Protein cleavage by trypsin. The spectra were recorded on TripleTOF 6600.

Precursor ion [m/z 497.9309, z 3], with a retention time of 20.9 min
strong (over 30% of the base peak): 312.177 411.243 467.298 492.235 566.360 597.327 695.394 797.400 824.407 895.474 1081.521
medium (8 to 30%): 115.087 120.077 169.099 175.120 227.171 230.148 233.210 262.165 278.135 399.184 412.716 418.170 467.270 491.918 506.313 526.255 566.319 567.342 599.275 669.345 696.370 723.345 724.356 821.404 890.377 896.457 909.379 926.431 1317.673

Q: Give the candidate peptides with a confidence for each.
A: RPAAAVEEAWVHR (0.99)

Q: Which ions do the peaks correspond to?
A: {"y1": 175.12, "y2": 312.18, "y3": 411.24, "y4": 597.33, "y6": 797.40, "y7": 926.43, "b5": 467.27, "b7": 695.39, "b8++": 412.72, "b9": 895.47, "b10": 1081.52, "b12": 1317.67}

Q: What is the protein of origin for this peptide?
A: LIM domain protein (X801_01283, A0A1S8X7X0), residues 160 to 172; number of other genes with the same peptide: 1.

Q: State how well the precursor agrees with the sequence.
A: Compared with the calculated m/z (497.9320), the error amounts to -2.3 ppm.

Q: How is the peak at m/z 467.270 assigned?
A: m/z 467.270 is identified as b5, representing the first 5 residues (RPAAA), charge 1+.

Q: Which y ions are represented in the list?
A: y1, y2, y3, y4, y6 and y7.